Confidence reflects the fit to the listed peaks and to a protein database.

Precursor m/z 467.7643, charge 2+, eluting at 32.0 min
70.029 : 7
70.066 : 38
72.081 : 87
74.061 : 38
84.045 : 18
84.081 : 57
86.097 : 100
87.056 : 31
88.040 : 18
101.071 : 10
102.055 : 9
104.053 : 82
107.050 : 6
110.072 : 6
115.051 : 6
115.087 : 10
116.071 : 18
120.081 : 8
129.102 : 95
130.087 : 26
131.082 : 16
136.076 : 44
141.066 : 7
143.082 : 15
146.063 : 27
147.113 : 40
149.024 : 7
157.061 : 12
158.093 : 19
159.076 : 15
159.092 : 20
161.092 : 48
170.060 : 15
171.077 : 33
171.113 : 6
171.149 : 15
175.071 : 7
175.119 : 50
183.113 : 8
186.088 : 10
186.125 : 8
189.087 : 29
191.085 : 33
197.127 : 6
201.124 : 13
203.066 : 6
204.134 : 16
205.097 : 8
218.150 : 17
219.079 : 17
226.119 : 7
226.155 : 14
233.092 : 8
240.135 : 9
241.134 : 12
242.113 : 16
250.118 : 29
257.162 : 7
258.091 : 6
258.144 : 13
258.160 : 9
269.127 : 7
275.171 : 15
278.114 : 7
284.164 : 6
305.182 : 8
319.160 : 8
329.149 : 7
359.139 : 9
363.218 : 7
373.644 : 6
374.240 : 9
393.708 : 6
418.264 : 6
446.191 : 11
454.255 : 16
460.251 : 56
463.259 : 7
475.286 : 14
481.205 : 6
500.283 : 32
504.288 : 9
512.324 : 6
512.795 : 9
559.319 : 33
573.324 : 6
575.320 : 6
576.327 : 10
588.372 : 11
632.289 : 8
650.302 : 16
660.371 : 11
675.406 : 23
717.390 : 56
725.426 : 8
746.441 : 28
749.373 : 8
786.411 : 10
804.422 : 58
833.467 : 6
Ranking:
* TSASLTVQK [99%]
Mods: none
Chemical formula: C39H71N11O15
Precursor mass error: +1.0 ppm
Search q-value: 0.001
Protein: Uncharacterized protein (PBR_0730, D8DT51)
Residues: 67-75
Organism: Segatella baroniae
Observed mass: 933.514 Da
Specificity: one end was not made by the enzyme
Peaks accounted for: {"y1": 147.113, "y2": 275.171, "y3": 374.240, "y4": 475.286, "y5": 588.372, "y6": 675.406, "y7": 746.441, "y8": 833.467, "b2": 189.087, "y1-H2O": 129.102, "y1-NH3": 130.087, "y2-H2O": 257.162, "y2-NH3": 258.144, "b2-H2O": 171.077, "b3-H2O": 242.113, "b4-H2O": 329.149, "a1": 74.061, "a2": 161.092, "immonium V": 72.081, "immonium Q-NH3": 84.045, "immonium K-NH3": 84.081, "immonium L/I": 86.097, "immonium Q": 101.071}

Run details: Organism(s): Segatella baroniae B14. Sample conditions: strain: B14; material: cells; medium: M2-B. Digest: trypsin. Peptides were fragmented with HCD and the spectra were recorded on Q Exactive HF.